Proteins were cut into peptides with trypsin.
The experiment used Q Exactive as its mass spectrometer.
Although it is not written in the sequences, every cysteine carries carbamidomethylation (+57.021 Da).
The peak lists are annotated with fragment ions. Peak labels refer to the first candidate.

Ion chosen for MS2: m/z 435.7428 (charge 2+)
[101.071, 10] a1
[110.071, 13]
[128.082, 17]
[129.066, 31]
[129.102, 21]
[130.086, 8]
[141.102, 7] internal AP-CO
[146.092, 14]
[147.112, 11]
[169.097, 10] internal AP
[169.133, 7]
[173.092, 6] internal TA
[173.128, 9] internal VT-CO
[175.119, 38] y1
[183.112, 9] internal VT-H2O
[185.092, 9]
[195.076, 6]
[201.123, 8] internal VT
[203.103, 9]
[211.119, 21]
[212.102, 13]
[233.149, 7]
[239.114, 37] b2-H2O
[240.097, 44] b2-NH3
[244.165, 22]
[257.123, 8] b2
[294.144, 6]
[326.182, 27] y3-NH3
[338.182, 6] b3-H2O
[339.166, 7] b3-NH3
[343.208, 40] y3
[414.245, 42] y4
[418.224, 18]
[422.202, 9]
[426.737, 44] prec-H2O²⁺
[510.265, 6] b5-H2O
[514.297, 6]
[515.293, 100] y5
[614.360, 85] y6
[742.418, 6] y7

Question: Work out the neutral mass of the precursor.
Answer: Using (m/z − 1.00728) × 2, the mass is 869.471 Da.

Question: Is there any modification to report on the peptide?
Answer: The answer is no.

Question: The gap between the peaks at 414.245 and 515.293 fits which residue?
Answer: The gap equals 101.048 and corresponds to threonine (T), which has a residue mass of 101.048.

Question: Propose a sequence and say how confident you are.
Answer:
#1 QQVTAPAR (confidence 0.99)